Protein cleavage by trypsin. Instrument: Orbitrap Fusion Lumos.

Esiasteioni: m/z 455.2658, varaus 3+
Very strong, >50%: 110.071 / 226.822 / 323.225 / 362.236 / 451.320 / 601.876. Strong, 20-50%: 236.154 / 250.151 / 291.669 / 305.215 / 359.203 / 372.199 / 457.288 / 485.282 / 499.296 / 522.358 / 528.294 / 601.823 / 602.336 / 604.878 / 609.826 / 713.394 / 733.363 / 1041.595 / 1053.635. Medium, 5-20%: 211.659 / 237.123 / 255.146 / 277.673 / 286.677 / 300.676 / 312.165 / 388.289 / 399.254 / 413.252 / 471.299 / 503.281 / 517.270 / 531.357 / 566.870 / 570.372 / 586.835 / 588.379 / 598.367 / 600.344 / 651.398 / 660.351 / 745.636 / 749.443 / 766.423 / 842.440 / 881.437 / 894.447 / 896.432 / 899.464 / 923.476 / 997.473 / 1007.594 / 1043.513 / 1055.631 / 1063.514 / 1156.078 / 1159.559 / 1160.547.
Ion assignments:
451.32  y1 +K[+304.2071]
522.36  y2 +A
651.40  y3 +E
766.42  y4 +D
372.20  b3 +RSQ
485.28  b4 +I
598.37  b5 +L
713.39  b6 +D
842.44  b7 +E
457.29  a4
570.37  a5
305.22  whole tag
Sequences that fit:
#1 RSQILDEAK[+304.2071] 0.99
Theoretical neutral mass: 1362.7792 Da
Explained intensity: 23%
Cleavages seen: 6 of 8